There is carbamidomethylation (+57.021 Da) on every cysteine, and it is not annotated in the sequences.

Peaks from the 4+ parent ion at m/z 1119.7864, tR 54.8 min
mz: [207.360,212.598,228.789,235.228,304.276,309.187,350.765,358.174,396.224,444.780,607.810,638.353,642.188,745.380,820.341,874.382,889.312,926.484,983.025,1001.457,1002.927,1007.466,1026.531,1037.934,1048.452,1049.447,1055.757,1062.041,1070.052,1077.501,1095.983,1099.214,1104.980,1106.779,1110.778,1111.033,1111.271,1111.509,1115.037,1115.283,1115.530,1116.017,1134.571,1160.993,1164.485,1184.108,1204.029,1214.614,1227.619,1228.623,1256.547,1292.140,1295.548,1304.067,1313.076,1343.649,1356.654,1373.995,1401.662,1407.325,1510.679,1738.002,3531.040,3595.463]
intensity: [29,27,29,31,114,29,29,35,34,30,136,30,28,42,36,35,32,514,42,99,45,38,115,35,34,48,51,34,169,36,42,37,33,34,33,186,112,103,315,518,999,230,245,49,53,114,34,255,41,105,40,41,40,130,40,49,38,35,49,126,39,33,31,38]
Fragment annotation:
745.380	y(6)+
1214.614	y(10)+
607.810	y(10)++
1343.649	y(11)+
926.484	y(16)++
983.025	y(17)++
1026.531	y(18)++
1070.052	y(19)++
1134.571	y(20)++
1184.108	y(21)++
1227.619	y(22)++
1292.140	y(23)++
1356.654	y(24)++
1104.980	b(18)++
1256.547	b(21)++
1313.076	b(22)++
1510.679	b(26)++
1007.466	b(26)+++
874.382	b(14)-NH3++
1002.927	b(16)-H2O++
1095.983	b(18)-H2O++
1160.993	b(19)-NH3++
1204.029	b(20)-H2O++
1304.067	b(22)-H2O++
1115.283	parent-H2O++++
1115.530	parent-NH3++++
396.224	int PLNA
638.353	int PLNAIE
Matches:
#1 EDVKEFEREETQ(+0.98)DKEESVESSLPLNAIEPCVICQGRPK, 90%
Chemical formula: C188H303N51O71S2 | Error: +1.3 ppm | Bonds covered: 13 of 37 | Organism: Homo sapiens | Stretches of unproven order: E1-K14, P23-A26, P29-I32, C33-K38

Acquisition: Sample from Homo sapiens. Conditions of this sample: strain: U2OS; material: cells; method: Q Exactive HF; fraction: F3. How were the ions fragmented? By HCD.